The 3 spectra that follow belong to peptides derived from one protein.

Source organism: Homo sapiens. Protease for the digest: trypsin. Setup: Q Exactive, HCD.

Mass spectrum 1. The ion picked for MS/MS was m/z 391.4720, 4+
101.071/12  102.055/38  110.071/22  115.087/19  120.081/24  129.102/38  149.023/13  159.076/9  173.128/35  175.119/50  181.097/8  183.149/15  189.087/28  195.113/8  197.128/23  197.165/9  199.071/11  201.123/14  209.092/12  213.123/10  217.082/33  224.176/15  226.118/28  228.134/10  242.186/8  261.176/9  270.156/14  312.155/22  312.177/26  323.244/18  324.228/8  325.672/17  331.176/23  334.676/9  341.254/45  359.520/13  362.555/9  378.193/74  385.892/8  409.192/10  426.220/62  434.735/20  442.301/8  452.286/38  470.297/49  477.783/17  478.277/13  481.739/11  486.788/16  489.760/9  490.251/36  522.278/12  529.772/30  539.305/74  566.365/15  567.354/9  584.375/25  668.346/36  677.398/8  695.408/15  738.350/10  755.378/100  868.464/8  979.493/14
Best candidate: KLVEPQISELNHR
Est. probability: 99%
Alternative assignments: none close
Matched peaks: 101.071 (imm Q), 102.055 (imm E), 110.071 (imm H), 173.128 (internal-IS-CO), 175.119 (y1), 189.087 (internal-SE-CO), 199.071 (internal-SE-H2O), 201.123 (internal-IS), 217.082 (internal-SE), 224.176 (b2-H2O), 226.118 (internal-PQ), 228.134 (internal-LN), 242.186 (b2), 270.156 (y4^2), 312.177 (y2), 323.244 (b3-H2O), 324.228 (b3-NH3), 325.672 (y5-H2O^2), 331.176 (y11^4), 334.676 (y5^2), 341.254 (b3), 378.193 (y6^2), 409.192 (y3-NH3), 426.220 (y3), 434.735 (y7^2), 442.301 (a4), 452.286 (b4-H2O), 470.297 (b4), 489.760 (y8-H2O^2), 490.251 (y8-NH3^2), 522.278 (y4-NH3), 539.305 (y4), 567.354 (b5), 668.346 (y5), 677.398 (b6-H2O), 695.408 (b6), 738.350 (y6-NH3), 755.378 (y6), 868.464 (y7), 979.493 (y8-NH3)

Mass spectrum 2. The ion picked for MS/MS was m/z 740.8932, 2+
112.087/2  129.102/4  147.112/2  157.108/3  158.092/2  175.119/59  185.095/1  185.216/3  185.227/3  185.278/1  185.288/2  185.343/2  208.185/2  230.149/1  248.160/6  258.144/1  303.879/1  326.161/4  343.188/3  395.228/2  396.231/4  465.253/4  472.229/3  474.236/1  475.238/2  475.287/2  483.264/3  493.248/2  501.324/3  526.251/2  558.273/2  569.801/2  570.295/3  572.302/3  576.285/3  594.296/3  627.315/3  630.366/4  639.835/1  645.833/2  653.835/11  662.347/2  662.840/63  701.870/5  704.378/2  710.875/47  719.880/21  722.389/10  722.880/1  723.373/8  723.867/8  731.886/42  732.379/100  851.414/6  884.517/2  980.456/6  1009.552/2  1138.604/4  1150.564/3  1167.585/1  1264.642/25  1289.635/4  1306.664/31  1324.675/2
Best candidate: WRELHEEAVRR
Est. probability: 98%
Alternative assignments: none close
Matched peaks: 112.087 (imm R-NH3), 157.108 (y1-H2O), 158.092 (y1-NH3), 175.119 (y1), 326.161 (b2-NH3), 343.188 (b2), 472.229 (b3), 501.324 (y4), 526.251 (b8^2), 569.801 (y9^2), 630.366 (y5), 653.835 (b10^2), 731.886 (prec-H2O^2), 732.379 (prec-NH3^2), 851.414 (b6), 980.456 (b7), 1009.552 (y8), 1138.604 (y9), 1150.564 (b9), 1289.635 (b10-NH3), 1306.664 (b10)

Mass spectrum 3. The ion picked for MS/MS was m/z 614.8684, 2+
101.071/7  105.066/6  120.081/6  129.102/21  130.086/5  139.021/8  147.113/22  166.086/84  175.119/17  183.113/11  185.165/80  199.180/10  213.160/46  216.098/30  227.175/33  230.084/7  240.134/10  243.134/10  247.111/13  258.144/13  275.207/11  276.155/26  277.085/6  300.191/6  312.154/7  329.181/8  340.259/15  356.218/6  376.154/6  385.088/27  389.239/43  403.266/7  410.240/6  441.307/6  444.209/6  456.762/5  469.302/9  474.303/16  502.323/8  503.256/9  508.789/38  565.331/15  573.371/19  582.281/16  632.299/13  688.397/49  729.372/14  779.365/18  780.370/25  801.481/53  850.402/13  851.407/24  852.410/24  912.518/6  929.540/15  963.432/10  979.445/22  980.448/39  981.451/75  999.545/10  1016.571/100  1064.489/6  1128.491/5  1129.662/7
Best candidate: VLSQIDVAQKK
Est. probability: 99%
Alternative assignments: none close
Matched peaks: 101.071 (imm Q), 129.102 (y1-H2O), 130.086 (y1-NH3), 147.113 (y1), 185.165 (a2), 213.160 (b2), 216.098 (internal-SQ), 275.207 (y2), 300.191 (b3), 329.181 (internal-LSQ), 403.266 (y3), 410.240 (b4-H2O), 444.209 (internal-SQID), 456.762 (y8-NH3^2), 474.303 (y4), 508.789 (y9^2), 565.331 (y10^2), 573.371 (y5), 688.397 (y6), 801.481 (y7), 912.518 (y8-NH3), 929.540 (y8), 999.545 (y9-NH3), 1016.571 (y9), 1129.662 (y10)
Likely also present: VM[+15.9949]EAFEQAER, 2+, precursor 613.28. Ions: 175.119 (y1), 247.111 (b2), 376.154 (b3), 503.256 (y4), 632.299 (y5), 779.365 (y6), 850.402 (y7), 979.445 (y8)

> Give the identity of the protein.
Dystrophin (DMD, P11532).